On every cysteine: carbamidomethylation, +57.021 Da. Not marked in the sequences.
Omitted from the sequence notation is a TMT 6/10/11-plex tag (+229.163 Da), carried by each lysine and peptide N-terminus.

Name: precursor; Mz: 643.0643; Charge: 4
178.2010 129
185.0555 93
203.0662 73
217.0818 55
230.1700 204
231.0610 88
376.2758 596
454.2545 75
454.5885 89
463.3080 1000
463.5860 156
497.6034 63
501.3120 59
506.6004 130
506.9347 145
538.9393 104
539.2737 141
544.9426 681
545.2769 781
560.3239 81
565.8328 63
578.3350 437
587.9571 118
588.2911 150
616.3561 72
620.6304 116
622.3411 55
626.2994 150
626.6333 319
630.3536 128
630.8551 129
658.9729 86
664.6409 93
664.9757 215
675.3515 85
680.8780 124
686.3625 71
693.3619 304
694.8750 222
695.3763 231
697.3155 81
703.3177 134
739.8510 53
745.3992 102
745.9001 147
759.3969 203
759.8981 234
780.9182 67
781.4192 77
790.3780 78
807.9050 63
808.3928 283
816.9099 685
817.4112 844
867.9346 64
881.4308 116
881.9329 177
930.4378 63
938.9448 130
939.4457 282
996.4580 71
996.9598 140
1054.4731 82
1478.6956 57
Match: RKEEEEEEDEDDDSK, confident, 99%
Calculated monoisotopic mass: 2568.2283 Da; Bonds covered: 11 of 14; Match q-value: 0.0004; Observed mass: 2568.228 Da
Fragment assignments: 185.06 = int. DS-H2O, 203.07 = int. DS, 230.17 = intact tag, 231.06 = int. DD, 376.28 = y(1), 463.31 = y(2), 463.59 = b(7)^3, 501.31 = b(4)^2, 506.60 = b(8)^3, 506.93 = b(8)^3 M+1, 544.94 = b(9)^3, 545.28 = b(9)^3 M+1, 560.32 = y(3)-H2O, 565.83 = b(5)^2, 578.34 = y(3), 587.96 = b(10)^3, 588.29 = b(10)^3 M+1, 626.30 = b(11)^3, 626.63 = b(11)^3 M+1, 630.35 = b(6)^2, 630.86 = b(6)^2 M+1, 664.64 = b(12)^3, 664.98 = b(12)^3 M+1, 675.35 = y(4)-H2O, 686.36 = b(7)-NH3^2, 693.36 = y(4), 694.88 = b(7)^2, 695.38 = b(7)^2 M+1, 759.40 = b(8)^2, 759.90 = b(8)^2 M+1, 790.38 = y(5)-H2O, 807.91 = b(9)-H2O^2, 808.39 = y(5), 816.91 = b(9)^2, 817.41 = b(9)^2 M+1, 881.43 = b(10)^2, 881.93 = b(10)^2 M+1, 930.44 = b(11)-NH3^2, 938.94 = b(11)^2, 939.45 = b(11)^2 M+1, 996.46 = b(12)^2, 996.96 = b(12)^2 M+1

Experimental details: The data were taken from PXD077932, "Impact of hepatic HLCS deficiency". Organism: Mus musculus. Conditions of this sample: run type: fraction series; material: liver; genotype: Hlcs floxed; time: 24 h fasted; tmt mix: eGFP-injected control and iCre-injected Hlcs liver knockout; fraction: 8. Protein digestion was performed with trypsin. Instrument: Orbitrap Fusion Lumos; fragmentation: HCD.